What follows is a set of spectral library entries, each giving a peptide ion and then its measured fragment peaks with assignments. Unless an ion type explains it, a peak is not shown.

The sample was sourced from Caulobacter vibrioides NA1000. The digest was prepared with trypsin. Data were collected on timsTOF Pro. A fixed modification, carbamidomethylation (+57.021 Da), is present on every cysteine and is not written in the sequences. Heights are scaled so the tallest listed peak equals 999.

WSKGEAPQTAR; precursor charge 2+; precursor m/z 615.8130
1044.543; I=35 = y10
957.500; I=225 = y9
829.420; I=999 = y8
659.313; I=145 = b6
643.341; I=88 = y6
642.277; I=73 = b6-17
572.315; I=125 = y5
522.777; I=108 = y10^2+
479.263; I=602 = y9^2+
384.203; I=116 = b3-18
Probability correct: 99%

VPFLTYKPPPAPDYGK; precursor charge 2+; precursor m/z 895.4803
1789.953; I=999 = precursor
1069.562; I=40 = y10
946.554; I=18 = b8
941.472; I=370 = y9
886.982; I=20 = precursor-17^2+
849.491; I=140 = b7
822.414; I=25 = b15^2+
747.366; I=32 = y7
622.324; I=15 = internal PFLTY
579.279; I=69 = y5
575.281; I=23 = internal PPPAPD
558.331; I=77 = b5
376.153; I=57 = internal PDY
367.196; I=91 = y3
358.214; I=23 = internal PFL
Probability correct: 99%

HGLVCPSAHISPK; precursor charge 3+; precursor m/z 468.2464
836.458; I=661 = y8
822.392; I=259 = b8
652.374; I=265 = y6
593.300; I=196 = internal PSAHIS
580.284; I=315 = b11^2+
571.785; I=97 = b11-18^2+ iso1
571.281; I=84 = b11-18^2+
567.271; I=629 = b5
480.222; I=119 = b9^2+
444.279; I=133 = y4
435.234; I=90 = internal HISP
407.237; I=999 = b4
393.188; I=254 = internal PSAH
331.195; I=209 = y3
308.171; I=627 = b3
296.133; I=138 = internal SAH
270.180; I=92 = internal GLV
244.163; I=118 = y2
Probability correct: 99%